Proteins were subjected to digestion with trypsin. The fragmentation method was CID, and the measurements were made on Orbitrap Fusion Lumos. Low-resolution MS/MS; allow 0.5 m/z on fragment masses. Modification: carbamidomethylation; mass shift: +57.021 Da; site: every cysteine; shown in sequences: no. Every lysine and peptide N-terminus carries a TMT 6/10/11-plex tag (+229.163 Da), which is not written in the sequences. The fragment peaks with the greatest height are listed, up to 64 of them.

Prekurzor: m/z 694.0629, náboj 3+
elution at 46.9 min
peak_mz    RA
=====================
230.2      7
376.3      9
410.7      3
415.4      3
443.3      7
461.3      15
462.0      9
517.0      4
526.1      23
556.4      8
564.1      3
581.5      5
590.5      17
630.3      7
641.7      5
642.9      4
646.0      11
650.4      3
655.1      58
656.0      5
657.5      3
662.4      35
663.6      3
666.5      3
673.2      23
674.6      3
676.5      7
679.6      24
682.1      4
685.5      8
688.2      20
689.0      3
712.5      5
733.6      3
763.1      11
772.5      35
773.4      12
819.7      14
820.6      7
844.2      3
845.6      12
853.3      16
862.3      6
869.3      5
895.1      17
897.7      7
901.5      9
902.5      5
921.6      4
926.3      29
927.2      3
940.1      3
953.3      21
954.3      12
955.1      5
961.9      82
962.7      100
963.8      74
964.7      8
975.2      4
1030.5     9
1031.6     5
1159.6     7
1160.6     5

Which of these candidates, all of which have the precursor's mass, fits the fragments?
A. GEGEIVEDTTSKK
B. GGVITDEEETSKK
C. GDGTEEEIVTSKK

Answer: B
Counting the matched b and y ions gives 9 for A, 22 for B and 10 for C.

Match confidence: secure
Interpreted peaks: y1 at 376.3, y2 at 733.6, y3++ at 410.7, y4 at 921.6, y4++ at 461.3, y5++ at 526.1, y6++ at 590.5, y7++ at 655.1, y8++ at 712.5, y9++ at 763.1, y10++ at 819.7, y12++ at 897.7, b3 at 443.3, b4 at 556.4, b5 at 657.5, b6 at 772.5, b7 at 901.5, b8 at 1030.5, b9 at 1159.6, b11++ at 674.6, b12++ at 853.3, y7-H2O++ at 646.0, a3 at 415.4, precursor-H2O+++ at 688.2, b6 isotope at 773.4, b7 isotope at 902.5, b8 isotope at 1031.6, b9 isotope at 1160.6